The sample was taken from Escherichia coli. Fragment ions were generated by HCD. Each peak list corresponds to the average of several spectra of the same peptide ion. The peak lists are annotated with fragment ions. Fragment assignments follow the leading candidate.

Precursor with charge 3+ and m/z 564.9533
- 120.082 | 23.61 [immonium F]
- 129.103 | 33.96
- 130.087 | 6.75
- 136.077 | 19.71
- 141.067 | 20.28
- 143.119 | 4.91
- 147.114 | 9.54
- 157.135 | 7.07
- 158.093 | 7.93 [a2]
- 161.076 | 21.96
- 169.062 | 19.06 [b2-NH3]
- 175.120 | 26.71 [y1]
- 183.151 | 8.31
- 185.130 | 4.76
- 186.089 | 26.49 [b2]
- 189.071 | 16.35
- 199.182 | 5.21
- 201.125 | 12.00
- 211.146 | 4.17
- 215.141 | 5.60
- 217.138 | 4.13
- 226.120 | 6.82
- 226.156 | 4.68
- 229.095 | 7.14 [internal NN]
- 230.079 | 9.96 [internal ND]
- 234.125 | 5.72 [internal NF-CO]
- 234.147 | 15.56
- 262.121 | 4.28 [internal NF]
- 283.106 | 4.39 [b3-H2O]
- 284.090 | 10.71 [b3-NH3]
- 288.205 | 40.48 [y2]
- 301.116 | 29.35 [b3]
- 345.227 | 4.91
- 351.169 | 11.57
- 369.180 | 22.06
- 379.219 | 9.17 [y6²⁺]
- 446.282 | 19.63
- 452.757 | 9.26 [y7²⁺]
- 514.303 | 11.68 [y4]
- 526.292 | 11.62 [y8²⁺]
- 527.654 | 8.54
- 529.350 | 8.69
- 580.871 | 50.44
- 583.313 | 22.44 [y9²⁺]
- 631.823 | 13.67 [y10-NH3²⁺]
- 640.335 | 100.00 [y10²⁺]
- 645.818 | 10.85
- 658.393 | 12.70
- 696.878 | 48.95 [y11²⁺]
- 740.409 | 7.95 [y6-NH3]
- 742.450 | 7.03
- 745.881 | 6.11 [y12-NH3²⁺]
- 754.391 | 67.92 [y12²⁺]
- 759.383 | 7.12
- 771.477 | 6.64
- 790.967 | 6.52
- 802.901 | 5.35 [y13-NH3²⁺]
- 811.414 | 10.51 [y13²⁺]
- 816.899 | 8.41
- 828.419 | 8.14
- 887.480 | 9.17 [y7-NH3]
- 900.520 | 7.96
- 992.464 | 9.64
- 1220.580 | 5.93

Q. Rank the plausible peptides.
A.
1. ANDINNFFSRPELR (99%)

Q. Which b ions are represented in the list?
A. b2 and b3.

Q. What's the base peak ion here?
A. That peak, m/z 640.335, is y10²⁺: the last 10 residues (NNFFSRPELR), charge 2+.

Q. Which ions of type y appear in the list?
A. y1, y2, y4, y6, y7, y8, y9, y10, y11, y12 and y13.

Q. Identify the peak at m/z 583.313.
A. The identity of the m/z 583.313 peak is y9²⁺: the last 9 residues (NFFSRPELR), charge 2+.